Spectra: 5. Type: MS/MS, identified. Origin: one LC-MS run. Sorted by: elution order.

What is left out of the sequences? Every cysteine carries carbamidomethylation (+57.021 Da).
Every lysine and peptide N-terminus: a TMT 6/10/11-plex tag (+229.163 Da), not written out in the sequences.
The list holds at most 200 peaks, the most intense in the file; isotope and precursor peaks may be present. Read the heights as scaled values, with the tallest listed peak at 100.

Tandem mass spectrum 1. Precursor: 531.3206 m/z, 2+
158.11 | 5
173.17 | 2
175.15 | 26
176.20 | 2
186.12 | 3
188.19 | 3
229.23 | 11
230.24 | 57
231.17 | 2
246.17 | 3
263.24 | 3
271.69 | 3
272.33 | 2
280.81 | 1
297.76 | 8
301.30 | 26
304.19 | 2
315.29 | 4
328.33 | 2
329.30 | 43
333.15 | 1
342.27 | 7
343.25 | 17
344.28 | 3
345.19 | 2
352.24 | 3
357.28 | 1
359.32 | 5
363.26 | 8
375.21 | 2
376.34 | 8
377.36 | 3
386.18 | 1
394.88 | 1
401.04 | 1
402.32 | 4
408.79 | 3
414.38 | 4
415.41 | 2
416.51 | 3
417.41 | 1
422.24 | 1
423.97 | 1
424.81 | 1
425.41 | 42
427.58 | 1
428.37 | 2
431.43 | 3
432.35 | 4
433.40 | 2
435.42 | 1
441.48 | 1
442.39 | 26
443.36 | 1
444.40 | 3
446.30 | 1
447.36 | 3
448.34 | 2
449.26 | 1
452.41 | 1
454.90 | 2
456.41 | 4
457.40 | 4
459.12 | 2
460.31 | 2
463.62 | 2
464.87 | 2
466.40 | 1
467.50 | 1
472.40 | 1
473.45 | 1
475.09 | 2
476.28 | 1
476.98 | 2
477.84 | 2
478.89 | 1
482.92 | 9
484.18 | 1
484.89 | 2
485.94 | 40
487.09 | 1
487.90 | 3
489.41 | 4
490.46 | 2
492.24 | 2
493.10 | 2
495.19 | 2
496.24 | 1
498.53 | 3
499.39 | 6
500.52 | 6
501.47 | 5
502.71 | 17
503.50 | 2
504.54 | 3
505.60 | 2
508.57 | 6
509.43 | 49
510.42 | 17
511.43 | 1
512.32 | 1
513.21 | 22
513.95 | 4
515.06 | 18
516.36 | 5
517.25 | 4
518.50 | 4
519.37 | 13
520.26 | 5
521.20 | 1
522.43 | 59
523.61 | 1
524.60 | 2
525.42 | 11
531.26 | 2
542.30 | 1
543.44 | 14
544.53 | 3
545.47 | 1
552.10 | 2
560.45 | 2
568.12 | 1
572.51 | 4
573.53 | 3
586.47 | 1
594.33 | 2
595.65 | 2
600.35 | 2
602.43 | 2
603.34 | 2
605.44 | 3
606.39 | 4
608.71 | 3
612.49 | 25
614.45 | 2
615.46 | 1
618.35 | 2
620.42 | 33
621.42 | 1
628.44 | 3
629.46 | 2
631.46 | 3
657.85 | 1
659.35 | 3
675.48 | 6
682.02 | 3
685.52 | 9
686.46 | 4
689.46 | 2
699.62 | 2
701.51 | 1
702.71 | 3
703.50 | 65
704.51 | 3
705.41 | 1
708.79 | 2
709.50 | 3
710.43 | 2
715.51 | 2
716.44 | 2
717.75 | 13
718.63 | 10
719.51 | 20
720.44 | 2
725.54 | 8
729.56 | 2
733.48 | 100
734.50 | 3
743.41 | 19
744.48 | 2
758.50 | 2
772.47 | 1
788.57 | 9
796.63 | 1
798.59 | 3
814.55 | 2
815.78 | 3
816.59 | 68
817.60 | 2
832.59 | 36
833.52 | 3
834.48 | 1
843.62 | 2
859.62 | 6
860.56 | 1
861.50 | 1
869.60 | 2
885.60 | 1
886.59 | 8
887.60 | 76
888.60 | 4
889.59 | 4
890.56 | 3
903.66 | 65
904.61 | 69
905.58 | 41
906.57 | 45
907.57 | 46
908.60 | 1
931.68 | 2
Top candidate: VLTCLAR - confident
PTMs: only the fixed ones
Calculated mass: 1060.6266 Da
Error: +0.1 ppm
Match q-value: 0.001
Peaks accounted for: 175.15 y1, 229.23 y2-NH3, 246.17 y2, 301.30 a1, 329.30 b1, 342.27 y3-NH3, 359.32 y3, 414.38 a2, 442.39 b2, 443.36 b2 13C, 519.37 y4, 520.26 y4 13C, 522.43 prec-H2O²⁺, 525.42 b3-H2O, 543.44 b3, 544.53 b3 13C, 620.42 y5, 621.42 y5 13C, 685.52 b4-H2O, 686.46 b4-H2O 13C, 703.50 b4, 704.51 b4 13C, 716.44 y6-NH3, 733.48 y6, 734.50 y6 13C, 788.57 a5, 798.59 b5-H2O, 816.59 b5, 817.60 b5 13C, 887.60 b6, 888.60 b6 13C

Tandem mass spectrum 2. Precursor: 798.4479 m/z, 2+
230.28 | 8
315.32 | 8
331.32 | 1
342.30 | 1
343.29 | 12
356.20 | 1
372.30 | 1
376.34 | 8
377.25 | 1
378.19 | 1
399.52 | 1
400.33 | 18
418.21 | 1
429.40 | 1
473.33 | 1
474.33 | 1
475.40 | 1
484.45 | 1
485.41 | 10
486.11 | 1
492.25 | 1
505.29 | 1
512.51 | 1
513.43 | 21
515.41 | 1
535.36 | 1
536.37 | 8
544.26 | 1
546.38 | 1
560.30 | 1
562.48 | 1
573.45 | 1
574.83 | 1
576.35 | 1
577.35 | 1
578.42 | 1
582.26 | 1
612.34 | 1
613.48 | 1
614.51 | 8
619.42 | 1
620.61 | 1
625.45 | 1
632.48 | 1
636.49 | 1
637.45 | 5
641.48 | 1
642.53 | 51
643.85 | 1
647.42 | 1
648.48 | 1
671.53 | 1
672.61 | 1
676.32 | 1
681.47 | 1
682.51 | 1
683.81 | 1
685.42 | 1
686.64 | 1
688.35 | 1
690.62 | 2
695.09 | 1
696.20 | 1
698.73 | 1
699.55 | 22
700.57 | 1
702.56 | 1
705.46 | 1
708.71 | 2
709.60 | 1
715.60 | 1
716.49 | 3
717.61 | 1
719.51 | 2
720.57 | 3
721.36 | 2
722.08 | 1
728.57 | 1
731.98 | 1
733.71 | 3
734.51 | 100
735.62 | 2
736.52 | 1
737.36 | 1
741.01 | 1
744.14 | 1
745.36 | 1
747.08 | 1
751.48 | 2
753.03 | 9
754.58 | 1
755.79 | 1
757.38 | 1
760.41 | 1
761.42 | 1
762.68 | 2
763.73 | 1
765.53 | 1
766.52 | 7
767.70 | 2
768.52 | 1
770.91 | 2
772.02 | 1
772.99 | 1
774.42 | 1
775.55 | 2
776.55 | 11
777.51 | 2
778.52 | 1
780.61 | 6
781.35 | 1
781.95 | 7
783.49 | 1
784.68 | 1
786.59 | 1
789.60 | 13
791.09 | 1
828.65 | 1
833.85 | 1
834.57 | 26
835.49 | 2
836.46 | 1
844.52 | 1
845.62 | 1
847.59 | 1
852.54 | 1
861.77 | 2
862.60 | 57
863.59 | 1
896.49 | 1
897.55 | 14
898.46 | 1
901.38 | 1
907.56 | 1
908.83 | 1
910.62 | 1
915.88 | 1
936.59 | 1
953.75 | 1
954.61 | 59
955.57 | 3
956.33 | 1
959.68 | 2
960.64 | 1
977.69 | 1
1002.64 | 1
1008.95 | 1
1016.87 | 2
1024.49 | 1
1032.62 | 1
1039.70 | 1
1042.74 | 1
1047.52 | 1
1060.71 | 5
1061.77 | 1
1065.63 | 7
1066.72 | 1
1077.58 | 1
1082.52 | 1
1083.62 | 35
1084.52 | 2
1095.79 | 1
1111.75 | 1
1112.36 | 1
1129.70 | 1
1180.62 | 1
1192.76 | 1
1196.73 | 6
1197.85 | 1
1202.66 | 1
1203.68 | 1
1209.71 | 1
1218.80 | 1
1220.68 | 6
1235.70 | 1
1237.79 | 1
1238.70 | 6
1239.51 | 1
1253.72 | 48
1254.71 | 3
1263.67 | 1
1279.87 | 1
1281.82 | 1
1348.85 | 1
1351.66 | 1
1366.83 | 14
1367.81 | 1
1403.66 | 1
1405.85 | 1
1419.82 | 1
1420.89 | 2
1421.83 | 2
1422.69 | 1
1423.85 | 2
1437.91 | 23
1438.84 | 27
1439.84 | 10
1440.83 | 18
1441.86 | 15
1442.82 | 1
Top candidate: IGIEGYPTCK - confident
PTMs: only the fixed ones
Calculated mass: 1594.8795 Da
Error: +1.1 ppm
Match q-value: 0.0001
Peaks accounted for: 315.32 a1, 343.29 b1, 376.34 y1, 377.25 y1 13C, 400.33 b2, 485.41 a3, 513.43 b3, 536.37 y2, 614.51 a4, 637.45 y3, 642.53 b4, 699.55 b5, 700.57 b5 13C, 716.49 y4-H2O, 717.61 y4-H2O 13C, 734.51 y4, 735.62 y4 13C, 789.60 prec-H2O²⁺, 834.57 a6, 862.60 b6, 863.59 b6 13C, 897.55 y5, 898.46 y5 13C, 954.61 y6, 955.57 y6 13C, 1060.71 b8, 1061.77 b8 13C, 1065.63 y7-H2O, 1066.72 y7-H2O 13C, 1083.62 y7, 1084.52 y7 13C, 1196.73 y8, 1197.85 y8 13C, 1220.68 b9, 1253.72 y9, 1254.71 y9 13C

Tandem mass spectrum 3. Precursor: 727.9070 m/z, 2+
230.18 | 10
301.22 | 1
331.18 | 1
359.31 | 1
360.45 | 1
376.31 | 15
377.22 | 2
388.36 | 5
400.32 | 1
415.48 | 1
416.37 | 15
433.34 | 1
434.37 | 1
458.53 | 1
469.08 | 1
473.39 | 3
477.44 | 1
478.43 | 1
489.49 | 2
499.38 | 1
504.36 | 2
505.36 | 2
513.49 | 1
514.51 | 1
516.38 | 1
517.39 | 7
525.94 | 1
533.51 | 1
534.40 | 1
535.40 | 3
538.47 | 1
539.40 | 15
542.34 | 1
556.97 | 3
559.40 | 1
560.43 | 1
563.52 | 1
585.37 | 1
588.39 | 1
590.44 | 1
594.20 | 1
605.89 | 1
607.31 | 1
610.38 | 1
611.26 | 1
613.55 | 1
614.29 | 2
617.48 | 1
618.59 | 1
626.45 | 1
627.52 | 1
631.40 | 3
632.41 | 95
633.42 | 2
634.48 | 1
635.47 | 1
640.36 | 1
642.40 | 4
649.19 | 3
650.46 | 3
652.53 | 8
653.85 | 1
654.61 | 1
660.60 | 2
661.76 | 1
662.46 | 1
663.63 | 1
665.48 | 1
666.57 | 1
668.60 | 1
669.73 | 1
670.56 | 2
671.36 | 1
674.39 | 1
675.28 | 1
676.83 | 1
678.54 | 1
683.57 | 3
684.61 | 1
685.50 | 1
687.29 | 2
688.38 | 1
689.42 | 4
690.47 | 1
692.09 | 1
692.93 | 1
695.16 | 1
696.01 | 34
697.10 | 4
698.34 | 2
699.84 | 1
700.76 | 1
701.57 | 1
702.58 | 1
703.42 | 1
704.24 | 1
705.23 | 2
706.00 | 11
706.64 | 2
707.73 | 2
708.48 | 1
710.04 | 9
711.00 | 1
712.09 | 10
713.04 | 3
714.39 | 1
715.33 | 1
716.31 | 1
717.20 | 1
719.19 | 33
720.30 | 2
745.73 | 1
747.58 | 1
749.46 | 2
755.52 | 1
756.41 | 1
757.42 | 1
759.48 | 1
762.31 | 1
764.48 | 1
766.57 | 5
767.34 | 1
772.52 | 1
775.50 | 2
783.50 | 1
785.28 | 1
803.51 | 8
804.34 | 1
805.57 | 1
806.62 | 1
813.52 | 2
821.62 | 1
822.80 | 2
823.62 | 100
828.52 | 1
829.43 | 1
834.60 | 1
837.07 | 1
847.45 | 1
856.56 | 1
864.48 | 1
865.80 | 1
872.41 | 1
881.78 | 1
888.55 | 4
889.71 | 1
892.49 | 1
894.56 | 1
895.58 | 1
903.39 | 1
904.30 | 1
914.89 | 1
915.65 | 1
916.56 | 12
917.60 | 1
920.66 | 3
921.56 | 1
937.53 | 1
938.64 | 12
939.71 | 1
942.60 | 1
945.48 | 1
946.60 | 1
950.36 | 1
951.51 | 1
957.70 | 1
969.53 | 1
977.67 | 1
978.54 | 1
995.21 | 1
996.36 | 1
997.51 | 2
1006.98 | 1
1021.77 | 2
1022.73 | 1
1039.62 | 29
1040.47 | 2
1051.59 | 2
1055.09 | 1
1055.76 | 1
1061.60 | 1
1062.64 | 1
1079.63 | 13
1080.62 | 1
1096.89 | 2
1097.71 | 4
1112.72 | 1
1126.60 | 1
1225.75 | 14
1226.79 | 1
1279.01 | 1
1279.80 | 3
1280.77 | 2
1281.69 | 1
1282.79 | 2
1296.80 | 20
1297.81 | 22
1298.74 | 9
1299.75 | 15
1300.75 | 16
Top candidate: WTDGNLYK - confident
PTMs: only the fixed ones
Calculated mass: 1453.7971 Da
Error: +1.6 ppm
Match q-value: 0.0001
Peaks accounted for: 376.31 y1, 377.22 y1 13C, 388.36 a1, 416.37 b1, 517.39 b2, 539.40 y2, 614.29 b3-H2O, 632.41 b3, 633.42 b3 13C, 652.53 y3, 689.42 b4, 690.47 b4 13C, 719.19 prec-H2O²⁺, 766.57 y4, 803.51 b5, 804.34 b5 13C, 823.62 y5, 888.55 a6, 916.56 b6, 917.60 b6 13C, 920.66 y6-H2O, 921.56 y6-H2O 13C, 938.64 y6, 939.71 y6 13C, 1039.62 y7, 1040.47 y7 13C, 1051.59 a7, 1079.63 b7, 1080.62 b7 13C

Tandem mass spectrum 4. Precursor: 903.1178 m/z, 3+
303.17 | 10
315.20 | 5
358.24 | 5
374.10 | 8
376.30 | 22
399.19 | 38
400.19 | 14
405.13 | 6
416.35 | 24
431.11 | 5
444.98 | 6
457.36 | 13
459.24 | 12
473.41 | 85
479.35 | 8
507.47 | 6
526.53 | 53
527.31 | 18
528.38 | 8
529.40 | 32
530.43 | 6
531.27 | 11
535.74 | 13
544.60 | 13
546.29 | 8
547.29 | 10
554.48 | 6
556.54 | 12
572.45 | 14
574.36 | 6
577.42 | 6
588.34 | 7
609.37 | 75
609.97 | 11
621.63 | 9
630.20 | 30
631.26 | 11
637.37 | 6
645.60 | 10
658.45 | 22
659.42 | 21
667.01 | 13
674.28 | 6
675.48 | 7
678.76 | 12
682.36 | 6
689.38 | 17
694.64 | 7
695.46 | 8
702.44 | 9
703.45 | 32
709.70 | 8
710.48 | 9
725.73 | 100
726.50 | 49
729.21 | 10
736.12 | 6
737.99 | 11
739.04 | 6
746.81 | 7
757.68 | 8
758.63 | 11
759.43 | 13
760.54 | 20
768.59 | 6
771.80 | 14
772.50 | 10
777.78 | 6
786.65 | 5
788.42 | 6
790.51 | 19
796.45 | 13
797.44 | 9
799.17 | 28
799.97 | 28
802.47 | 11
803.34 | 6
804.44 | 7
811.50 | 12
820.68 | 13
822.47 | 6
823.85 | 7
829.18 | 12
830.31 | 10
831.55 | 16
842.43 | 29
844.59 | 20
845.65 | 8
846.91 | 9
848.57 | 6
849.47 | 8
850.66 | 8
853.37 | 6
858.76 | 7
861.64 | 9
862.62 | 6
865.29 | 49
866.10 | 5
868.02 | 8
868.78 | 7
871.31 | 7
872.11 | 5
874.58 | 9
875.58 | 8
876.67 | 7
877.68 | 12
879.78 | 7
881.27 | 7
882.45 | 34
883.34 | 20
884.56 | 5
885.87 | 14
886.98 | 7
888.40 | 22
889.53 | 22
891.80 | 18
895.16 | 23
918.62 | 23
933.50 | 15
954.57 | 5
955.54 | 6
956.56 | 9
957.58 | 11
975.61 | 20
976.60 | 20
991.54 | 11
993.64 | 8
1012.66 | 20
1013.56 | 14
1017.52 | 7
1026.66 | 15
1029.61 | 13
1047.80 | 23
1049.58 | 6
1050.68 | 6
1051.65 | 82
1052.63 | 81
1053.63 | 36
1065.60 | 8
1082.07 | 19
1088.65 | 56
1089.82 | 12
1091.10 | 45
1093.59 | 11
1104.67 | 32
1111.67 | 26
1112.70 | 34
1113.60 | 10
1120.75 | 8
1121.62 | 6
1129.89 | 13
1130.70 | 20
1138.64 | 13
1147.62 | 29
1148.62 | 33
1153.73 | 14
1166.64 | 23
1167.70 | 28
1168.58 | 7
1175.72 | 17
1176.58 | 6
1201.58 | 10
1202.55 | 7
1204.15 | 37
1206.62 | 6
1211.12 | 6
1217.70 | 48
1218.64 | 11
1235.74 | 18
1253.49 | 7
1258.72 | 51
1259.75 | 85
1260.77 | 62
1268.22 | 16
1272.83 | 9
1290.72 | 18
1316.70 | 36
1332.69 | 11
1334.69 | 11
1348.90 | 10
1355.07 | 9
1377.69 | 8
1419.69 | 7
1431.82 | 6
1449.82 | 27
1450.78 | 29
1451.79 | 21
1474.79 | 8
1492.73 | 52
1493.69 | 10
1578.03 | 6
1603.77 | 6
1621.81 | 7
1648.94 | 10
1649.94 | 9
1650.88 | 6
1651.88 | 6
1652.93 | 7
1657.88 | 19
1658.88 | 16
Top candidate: LNPQNSEVM(ox)PWDPPYYSGVIR - fairly confident
PTMs: oxidation on M9
Calculated mass: 2706.3315 Da
Error: +0.0 ppm
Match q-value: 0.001
Peaks accounted for: 315.20 a1, 457.36 b2, 526.53 y9²⁺ or a3, 531.27 y5, 554.48 b3, 682.36 b4, 725.73 y12²⁺, 796.45 b5, 797.44 b5 13C, 799.17 y13²⁺, 829.18 b12²⁺, 848.57 y14²⁺, 877.68 b13²⁺, 954.57 y8, 956.56 y16²⁺, 1012.66 b7, 1051.65 y9, 1093.59 b8-H2O, 1111.67 b8, 1166.64 y10, 1258.72 b9, 1449.82 y12, 1450.78 y12 13C

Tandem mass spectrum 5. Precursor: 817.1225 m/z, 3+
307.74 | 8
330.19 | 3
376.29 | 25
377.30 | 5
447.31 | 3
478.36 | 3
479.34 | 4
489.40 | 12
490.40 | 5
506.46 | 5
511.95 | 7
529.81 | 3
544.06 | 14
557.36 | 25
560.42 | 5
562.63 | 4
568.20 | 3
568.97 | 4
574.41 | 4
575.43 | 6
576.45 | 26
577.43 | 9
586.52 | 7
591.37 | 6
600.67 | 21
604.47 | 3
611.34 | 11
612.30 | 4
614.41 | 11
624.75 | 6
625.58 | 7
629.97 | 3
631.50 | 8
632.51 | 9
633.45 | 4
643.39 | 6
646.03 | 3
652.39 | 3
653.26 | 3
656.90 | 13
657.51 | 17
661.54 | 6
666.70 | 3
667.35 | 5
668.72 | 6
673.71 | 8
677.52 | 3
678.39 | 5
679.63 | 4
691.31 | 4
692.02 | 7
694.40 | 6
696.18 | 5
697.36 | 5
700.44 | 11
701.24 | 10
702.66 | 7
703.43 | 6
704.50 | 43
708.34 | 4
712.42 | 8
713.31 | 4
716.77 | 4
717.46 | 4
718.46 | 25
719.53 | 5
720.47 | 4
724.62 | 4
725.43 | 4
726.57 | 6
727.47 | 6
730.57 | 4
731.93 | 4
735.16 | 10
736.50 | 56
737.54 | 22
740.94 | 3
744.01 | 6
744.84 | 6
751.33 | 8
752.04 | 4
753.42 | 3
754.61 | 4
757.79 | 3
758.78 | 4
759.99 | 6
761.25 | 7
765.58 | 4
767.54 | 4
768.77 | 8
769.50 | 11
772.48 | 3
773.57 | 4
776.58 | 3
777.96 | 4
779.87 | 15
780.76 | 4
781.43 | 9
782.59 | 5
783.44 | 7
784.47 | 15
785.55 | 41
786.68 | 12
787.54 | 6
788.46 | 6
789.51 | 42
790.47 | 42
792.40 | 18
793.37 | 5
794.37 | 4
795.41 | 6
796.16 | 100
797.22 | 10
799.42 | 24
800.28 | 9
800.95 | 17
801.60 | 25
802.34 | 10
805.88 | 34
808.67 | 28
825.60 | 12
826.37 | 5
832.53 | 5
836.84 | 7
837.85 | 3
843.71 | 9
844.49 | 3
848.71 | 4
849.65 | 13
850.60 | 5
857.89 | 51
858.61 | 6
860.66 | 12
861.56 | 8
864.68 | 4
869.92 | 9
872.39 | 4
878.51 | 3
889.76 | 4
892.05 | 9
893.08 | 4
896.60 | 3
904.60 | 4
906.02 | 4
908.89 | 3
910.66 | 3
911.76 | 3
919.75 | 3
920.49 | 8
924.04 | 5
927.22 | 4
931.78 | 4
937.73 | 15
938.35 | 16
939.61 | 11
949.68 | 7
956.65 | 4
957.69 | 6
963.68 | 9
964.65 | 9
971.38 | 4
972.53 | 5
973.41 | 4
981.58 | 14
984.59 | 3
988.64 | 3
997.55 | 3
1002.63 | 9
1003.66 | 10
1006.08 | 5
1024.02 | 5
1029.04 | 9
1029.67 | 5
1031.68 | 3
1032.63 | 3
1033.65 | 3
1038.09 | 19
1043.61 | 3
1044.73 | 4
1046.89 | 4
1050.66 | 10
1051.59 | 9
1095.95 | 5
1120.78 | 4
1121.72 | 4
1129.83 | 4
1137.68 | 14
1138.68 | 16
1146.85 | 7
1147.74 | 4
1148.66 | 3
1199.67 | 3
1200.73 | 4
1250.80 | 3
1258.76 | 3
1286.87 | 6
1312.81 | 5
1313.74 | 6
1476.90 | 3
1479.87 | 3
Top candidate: RIDM(ox)VPELLSSNLCSLK - confident
PTMs: oxidation on M4
Calculated mass: 2448.3486 Da
Error: -1.2 ppm
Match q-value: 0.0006
Peaks accounted for: 307.74 b3²⁺, 376.29 y1, 377.30 y1 13C, 489.40 y2, 490.40 y2 13C, 544.06 b7²⁺, 576.45 y3, 577.43 y3 13C, 600.67 b8²⁺, 614.41 b3, 656.90 b9²⁺, 700.44 b10²⁺, 718.46 y4-H2O, 719.53 y4-H2O 13C, 735.16 b11-H2O²⁺, 736.50 y4, 737.54 y4 13C, 800.95 b12²⁺, 849.65 y5, 850.60 y5 13C, 857.89 b13²⁺, 860.66 b5, 861.56 b5 13C, 937.73 b14²⁺, 939.61 b6-H2O, 963.68 y6, 1050.66 y7, 1051.59 y7 13C, 1137.68 y8, 1199.67 b8, 1250.80 y9, 1312.81 b9

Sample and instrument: Taxon: Homo sapiens. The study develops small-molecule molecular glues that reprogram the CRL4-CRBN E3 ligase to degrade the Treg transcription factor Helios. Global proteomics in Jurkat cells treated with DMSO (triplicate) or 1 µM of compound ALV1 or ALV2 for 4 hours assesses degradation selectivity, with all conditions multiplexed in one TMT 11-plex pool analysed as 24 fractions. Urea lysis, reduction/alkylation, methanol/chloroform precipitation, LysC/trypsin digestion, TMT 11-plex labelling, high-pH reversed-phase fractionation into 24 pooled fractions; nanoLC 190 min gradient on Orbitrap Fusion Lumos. The sample was digested using trypsin. The instrument was Orbitrap Fusion Lumos, and the fragmentation method was CID. Low-resolution MS/MS; allow 0.5 m/z on fragment masses.